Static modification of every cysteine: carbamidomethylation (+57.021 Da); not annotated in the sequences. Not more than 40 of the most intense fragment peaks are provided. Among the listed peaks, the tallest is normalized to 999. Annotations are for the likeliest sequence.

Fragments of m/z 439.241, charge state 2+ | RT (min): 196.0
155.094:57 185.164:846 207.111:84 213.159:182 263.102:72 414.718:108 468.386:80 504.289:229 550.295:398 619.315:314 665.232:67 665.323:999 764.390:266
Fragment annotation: 550.295 is y4; 665.323 is y5; 764.390 is y6; 213.159 is b2; 185.164 is a2; 263.102 is int. DF
First choice: LVDFLS[+27.9949]R 85%
Calculated monoisotopic mass: 876.4705 Da; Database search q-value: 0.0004

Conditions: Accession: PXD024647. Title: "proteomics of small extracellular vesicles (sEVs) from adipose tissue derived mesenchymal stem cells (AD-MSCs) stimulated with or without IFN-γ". Sample source (organism): Homo sapiens. Recorded for this sample: strain: adipose tissue-derived mesenchymal stem cells (passage 4); material: small extracellular vesicles from culture supernatant; treatment: none (control); medium: serum-free advanced DMEM with GlutaMAX; time: 48 h conditioning; extract: ultracentrifugation-enriched small extracellular vesicles, tryptic digest. The protease here was trypsin. Data acquired on Q Exactive HF.